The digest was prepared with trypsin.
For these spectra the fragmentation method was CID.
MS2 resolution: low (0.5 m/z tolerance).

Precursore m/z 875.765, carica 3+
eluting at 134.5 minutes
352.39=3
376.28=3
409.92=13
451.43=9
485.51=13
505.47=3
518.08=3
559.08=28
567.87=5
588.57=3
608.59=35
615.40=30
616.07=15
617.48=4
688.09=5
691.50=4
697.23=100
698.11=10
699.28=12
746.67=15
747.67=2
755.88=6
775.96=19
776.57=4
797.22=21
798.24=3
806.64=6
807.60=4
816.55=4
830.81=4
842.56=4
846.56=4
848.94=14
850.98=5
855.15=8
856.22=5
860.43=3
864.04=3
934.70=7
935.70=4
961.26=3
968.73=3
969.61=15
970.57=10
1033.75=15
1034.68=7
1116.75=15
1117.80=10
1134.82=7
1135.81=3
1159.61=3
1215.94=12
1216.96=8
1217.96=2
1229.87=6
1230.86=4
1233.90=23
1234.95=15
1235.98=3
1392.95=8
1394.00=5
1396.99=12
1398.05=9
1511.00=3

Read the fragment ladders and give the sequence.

Since the precursor at m/z 875.765 has charge 3+, its neutral mass is 2624.273 Da.

y fragments, read from the C-terminus, starting with one water and one proton (19.018):
y1 451.43: +432.41 = K(+304.21)
y2 588.57: +137.14 = H
y ion 969.61: +381.04 = unidentified residues
y ion 1116.75: +147.14 = F
y ion 1229.87: +113.12 = L/I
y ion 1392.95: +163.08 = Y
Step from the last y ion to MH+: 1232.33 = unidentified residues

Reading the b ions from the N-terminus, with a proton (1.007) as the start:
b2 505.47: +504.46 = perhaps A + E, or L/I + S, or T + V, after taking off the terminal +304.21 (order unknown)
b3 691.50: +186.03 = W
b4 806.64: +115.14 = D
b5 934.70: +128.06 = Q
b6 1033.75: +99.05 = V
b7 1134.82: +101.07 = T
b8 1233.90: +99.08 = V
b9 1396.99: +163.09 = Y

What the steps support is [gap 504.46]WDQVTVYLF[gap 381.04]HK[+304.2071]; they leave the rest open. Mass does not tell L from I, so L stands for either.

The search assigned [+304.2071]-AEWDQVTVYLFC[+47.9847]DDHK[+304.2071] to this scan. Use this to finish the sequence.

504.46: [+304.2071]-AE, 504.287 by calculation
381.04: C[+47.9847]DD, 381.048 by calculation
The whole peptide comes to 2624.271 Da, against 2624.273 measured.

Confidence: 85%
Matched peaks: 451.43 = y1; 588.57 = y2; 352.39 = y3^2+; 409.92 = y4^2+; 969.61 = y5; 485.51 = y5^2+; 1116.75 = y6; 1229.87 = y7; 615.40 = y7^2+; 1392.95 = y8; 697.23 = y8^2+; 797.22 = y10^2+; 846.56 = y11^2+; 505.47 = b2; 691.50 = b3; 806.64 = b4; 934.70 = b5; 1033.75 = b6; 1134.82 = b7; 1233.90 = b8; 617.48 = b8^2+; 1396.99 = b9; 699.28 = b9^2+; 688.09 = y8-H2O^2+; 1215.94 = b8-H2O; 608.59 = b8-H2O^2+; 559.08 = y6^2+ or y11-H2O^3+; 746.67 = y9^2+ or b10-H2O^2+; 807.60 = b4 isotope; 935.70 = b5 isotope; 970.57 = y5 isotope; 1034.68 = b6 isotope; 1135.81 = b7 isotope; 1216.96 = b8-H2O isotope; 1230.86 = y7 isotope; 1234.95 = b8 isotope; 1394.00 = y8 isotope; 1398.05 = b9 isotope